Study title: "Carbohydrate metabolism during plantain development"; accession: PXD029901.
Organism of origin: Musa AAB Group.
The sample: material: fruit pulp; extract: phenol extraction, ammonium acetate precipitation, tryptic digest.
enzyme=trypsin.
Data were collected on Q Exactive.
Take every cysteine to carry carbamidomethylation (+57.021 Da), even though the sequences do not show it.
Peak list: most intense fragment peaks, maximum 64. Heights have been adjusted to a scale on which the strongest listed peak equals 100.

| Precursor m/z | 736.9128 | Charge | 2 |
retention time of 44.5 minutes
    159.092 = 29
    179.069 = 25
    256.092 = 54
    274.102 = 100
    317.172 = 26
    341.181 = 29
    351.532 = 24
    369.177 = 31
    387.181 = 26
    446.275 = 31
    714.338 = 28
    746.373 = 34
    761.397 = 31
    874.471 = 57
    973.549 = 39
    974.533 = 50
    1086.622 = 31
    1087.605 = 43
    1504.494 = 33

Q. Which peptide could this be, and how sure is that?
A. DGTILVLWEWLK
Reliability: 99%

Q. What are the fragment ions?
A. 159.092 [Imm-W], 256.092 [b3-18], 274.102 [b3], 369.177 [b4-18], 387.181 [b4], 446.275 [y3], 761.397 [y5], 874.471 [y6], 973.549 [y7], 1086.622 [y8]